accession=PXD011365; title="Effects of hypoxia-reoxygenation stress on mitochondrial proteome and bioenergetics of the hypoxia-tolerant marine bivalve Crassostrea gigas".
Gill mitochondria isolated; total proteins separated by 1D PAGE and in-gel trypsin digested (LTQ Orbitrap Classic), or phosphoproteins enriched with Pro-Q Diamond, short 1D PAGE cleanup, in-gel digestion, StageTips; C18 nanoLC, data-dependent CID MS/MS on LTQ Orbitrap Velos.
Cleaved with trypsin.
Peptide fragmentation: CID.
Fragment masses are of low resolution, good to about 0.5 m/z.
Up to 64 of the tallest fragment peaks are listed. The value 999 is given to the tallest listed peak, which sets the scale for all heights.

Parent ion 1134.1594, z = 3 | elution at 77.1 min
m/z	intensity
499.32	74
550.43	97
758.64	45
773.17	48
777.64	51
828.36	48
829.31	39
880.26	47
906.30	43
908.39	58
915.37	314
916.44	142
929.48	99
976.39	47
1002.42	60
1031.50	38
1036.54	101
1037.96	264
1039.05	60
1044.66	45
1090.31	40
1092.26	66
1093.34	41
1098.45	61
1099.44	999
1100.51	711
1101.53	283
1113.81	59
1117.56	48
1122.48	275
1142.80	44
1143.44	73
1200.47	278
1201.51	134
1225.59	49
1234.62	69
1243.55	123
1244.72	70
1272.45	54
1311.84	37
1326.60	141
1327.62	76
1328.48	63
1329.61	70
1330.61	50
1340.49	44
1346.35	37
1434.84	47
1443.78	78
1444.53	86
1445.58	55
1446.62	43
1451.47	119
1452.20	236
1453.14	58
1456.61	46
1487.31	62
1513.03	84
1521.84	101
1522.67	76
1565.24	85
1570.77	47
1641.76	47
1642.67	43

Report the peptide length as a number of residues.
31 residues.

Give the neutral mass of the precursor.
From (m/z − 1.00728) × 3 we get 3399.456 Da.

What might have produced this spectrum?
KVEAAPEEEDNNPFAEDADETPSPSQEDSPR [0.99]

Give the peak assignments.
y8 915.37, y9 1002.42, y10 1099.44, y10(2+) 550.43, y11 1200.47, y13 1444.53, y16(2+) 880.26, y19(2+) 1037.96, y26(2+) 1451.47, y27(2+) 1487.31, b5 499.32, b10 1098.45, b14 1570.77, b15 1641.76, b19(2+) 1036.54, b23(2+) 1243.55, b28(2+) 1521.84, b29(2+) 1565.24, b12 or b25-18(2+) 1326.60, b28-17(2+) or b28-18(2+) 1513.03, y8 isotope 916.44, y10 isotope 1100.51, y11 isotope 1201.51, y13 isotope 1445.58, b15 isotope 1642.67

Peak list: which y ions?
y8, y9, y10, y11, y13, y16, y19, y26 and y27.

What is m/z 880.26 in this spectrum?
The ion y16(2+) gives the peak at m/z 880.26; it corresponds to the last 16 residues (EDADETPSPSQEDSPR), charge 2+.